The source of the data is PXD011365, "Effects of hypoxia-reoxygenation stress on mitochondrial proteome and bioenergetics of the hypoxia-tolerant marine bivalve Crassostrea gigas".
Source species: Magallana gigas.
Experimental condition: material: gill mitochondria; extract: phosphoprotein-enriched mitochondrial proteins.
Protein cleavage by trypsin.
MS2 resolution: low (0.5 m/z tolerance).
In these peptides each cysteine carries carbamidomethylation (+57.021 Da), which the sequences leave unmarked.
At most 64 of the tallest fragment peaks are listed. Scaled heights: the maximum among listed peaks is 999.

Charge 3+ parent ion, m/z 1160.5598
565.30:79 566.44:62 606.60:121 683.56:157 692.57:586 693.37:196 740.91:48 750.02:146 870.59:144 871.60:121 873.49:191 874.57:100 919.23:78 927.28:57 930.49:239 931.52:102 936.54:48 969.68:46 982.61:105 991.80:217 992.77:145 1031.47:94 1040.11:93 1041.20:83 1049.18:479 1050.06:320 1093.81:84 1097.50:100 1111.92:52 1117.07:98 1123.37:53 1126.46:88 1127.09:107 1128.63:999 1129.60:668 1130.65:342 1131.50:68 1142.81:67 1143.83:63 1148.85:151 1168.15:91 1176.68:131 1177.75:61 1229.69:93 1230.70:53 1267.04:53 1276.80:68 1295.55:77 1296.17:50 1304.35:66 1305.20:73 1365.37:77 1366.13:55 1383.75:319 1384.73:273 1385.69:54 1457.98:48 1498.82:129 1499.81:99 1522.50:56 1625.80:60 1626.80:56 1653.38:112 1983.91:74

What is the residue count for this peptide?
The peptide is 31 residues long.

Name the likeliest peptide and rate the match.
1) LATEQSEEQVLHMEDLQDPGTPTGPPLEYVR: almost certain, 99%

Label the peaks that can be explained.
- b12^2, 683.56
- y13^2, 692.57
- y14^2, 750.02
- y16^2, 870.59
- y7, 873.49
- y7 isotope, 874.57
- y8, 930.49
- y8 isotope, 931.52
- b17-18^2, 982.61
- b17^2, 991.80
- y9, 1031.47
- b18-18^2, 1040.11
- b18^2, 1049.18
- b19^2 or b10-18, 1097.50
- b20-18^2 or y30-18^3, 1117.07
- y20^2 or b20^2, 1126.46
- y10, 1128.63
- y10 isotope, 1129.60
- b21^2, 1176.68
- y11, 1229.69
- y11 isotope, 1230.70
- b24^2, 1304.35
- y13, 1383.75
- y13 isotope, 1384.73
- b27^2, 1457.98
- y14, 1498.82
- y14 isotope, 1499.81
- b28^2, 1522.50
- b14, 1625.80
- b30^2, 1653.38
- y18, 1983.91

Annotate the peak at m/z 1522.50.
m/z 1522.50 is labelled b28^2, which refers to the first 28 residues (LATEQSEEQVLHMEDLQDPGTPTGPPLE), charge 2+.

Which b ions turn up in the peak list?
b12, b14, b17, b18, b21, b24, b27, b28 and b30.

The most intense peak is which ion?
Ion: y10. m/z: 1128.63. Corresponds to the last 10 residues (PTGPPLEYVR), charge 1+.

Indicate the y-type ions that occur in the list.
y7, y8, y9, y10, y11, y13, y14, y16 and y18.